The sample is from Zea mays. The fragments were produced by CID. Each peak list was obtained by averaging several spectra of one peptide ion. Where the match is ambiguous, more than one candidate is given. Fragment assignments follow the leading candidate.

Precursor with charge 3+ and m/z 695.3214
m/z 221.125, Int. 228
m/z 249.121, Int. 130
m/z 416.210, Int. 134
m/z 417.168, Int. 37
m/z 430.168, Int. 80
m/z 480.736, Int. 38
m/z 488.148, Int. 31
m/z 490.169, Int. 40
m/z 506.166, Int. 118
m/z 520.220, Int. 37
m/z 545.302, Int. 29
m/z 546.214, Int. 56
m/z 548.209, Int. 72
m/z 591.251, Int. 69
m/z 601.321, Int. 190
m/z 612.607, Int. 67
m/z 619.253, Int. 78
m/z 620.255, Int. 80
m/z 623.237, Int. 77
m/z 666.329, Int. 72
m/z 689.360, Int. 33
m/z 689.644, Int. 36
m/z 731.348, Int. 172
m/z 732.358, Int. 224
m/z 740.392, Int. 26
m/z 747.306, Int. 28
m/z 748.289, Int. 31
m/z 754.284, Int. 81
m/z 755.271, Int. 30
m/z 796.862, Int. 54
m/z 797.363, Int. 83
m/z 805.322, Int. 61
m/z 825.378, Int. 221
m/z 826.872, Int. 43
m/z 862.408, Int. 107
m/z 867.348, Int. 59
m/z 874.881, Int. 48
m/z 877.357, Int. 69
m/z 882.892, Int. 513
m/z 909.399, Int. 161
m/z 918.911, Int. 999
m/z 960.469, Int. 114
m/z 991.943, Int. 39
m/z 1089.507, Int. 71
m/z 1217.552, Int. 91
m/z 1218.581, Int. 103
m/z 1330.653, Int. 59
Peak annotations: a2+ = 221.125, b2+ = 249.121, y4+ = 416.210, b4-H2O+ = 417.168, y9++ = 480.736, y6+ = 601.321, y17+++ = 612.607, b6+ = 623.237, parent-NH3+++ = 689.644, y13++ = 731.348, y7+ = 732.358, b7+ = 754.284, y14++ = 796.862, y14++ isotope = 797.363, y15++ = 825.378, b8+ = 867.348, b16-NH3++ = 874.881, y16++ = 882.892, y17-H2O++ = 909.399, y9+ = 960.469, y18++ = 991.943, y10+ = 1089.507, y11+ = 1217.552, y12+ = 1330.653
ID: TFAN[+0.9840]GMMIQEVEMGKPDGK - 99%
Modified residues: deamidation on N4
Calculated monoisotopic mass: 2082.9424 Da
Explained intensity: 56%
Cleavages seen: 13 of 18
Order not shown by the fragments: V11-E12, G14-K15, P16-K19